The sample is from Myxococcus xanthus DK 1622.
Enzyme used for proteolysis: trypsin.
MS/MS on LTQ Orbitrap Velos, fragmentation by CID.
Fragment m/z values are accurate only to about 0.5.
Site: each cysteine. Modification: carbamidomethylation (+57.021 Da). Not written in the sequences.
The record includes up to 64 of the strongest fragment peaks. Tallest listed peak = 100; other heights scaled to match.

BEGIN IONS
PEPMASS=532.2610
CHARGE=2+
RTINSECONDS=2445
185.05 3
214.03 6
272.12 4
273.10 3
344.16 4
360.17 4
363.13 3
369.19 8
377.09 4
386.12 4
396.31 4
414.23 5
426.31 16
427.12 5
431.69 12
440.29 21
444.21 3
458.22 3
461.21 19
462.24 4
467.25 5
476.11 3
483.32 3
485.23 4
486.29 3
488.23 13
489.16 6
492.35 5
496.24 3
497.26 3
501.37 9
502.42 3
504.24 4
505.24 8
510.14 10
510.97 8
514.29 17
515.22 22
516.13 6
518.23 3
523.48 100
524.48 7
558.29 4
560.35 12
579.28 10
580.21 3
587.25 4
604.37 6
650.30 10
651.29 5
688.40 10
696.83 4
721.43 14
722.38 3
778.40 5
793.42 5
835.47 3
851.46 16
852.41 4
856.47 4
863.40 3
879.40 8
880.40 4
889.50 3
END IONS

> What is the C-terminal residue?
That is arginine (R).

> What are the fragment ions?
363.13 = y(3), 492.35 = y(4), 579.28 = y(5), 650.30 = y(6), 721.43 = y(7), 778.40 = y(8), 879.40 = y(9), 440.29 = y(9)++, 185.05 = b(2), 414.23 = b(5), 485.23 = b(6), 889.50 = b(10), 396.31 = b(5)-H2O, 467.25 = b(6)-H2O, 523.48 = precursor-H2O++, 580.21 = y(5) iso1, 651.29 = y(6) iso1, 722.38 = y(7) iso1, 880.40 = y(9) iso1

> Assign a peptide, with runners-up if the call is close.
1. LATGAASEMGR: 99%